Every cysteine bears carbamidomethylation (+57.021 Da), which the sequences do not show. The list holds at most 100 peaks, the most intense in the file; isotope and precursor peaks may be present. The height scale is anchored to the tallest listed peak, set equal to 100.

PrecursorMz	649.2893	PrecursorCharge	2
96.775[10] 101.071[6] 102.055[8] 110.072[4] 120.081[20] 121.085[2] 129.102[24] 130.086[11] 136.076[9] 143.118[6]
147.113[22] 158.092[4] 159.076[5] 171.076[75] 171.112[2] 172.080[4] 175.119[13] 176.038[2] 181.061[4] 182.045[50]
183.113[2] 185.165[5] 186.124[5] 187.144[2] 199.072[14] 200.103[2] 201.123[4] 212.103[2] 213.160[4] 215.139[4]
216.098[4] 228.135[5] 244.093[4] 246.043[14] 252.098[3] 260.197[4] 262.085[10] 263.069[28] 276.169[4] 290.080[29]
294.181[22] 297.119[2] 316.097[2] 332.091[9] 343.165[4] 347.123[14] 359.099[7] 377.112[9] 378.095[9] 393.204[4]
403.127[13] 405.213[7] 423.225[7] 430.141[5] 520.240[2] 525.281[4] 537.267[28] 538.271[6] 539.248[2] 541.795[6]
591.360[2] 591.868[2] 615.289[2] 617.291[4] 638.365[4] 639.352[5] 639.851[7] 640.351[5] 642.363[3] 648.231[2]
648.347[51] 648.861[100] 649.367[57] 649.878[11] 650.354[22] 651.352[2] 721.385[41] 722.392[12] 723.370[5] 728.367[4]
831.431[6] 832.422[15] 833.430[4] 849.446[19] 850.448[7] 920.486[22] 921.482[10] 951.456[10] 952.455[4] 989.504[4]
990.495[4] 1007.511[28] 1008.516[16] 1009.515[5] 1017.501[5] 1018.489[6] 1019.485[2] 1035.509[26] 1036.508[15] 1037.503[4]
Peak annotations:
Q immonium	101.071
E immonium	102.055
F immonium	120.081
F immonium isotope	121.085
y1-H2O	129.102
y1-NH3	130.086
y1	147.113
b2-CH4SO	199.072
b2	263.069
y2-H2O	276.169
y2	294.181
b3	378.095
y3-H2O	405.213
y3	423.225
y4-NH3	520.240
y4	537.267
y4 isotope	538.271
precursor-CH4SO++	617.291
y6	721.385
y6 isotope	722.392
y7-H2O	831.431
y7-NH3	832.422
y7-NH3 isotope	833.430
y7	849.446
y7 isotope	850.448
y8	920.486
y8 isotope	921.482
y9-H2O	1017.501
y9-NH3	1018.489
y9-NH3 isotope	1019.485
y9	1035.509
y9 isotope	1036.508
y9 2nd isotope	1037.503
Hits: {"DM[+15.9949]S[+27.9949]AQALNEFK": "90%"}
Modified residues: oxidation on M2 and formylation on S3
Precursor error: -1.2 ppm
Explained intensity: 36%
Cleavages seen: 8 of 10
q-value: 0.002

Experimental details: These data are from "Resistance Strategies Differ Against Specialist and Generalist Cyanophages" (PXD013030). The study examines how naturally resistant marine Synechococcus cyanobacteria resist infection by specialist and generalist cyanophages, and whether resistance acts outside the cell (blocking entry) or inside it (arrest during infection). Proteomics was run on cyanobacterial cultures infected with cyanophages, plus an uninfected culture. Conditions of this sample: organism: Synechococcus; treatment: cyanophage infection. The proteins underwent trypsin digestion. The measurements used Q Exactive as the mass spectrometer and HCD for fragmentation.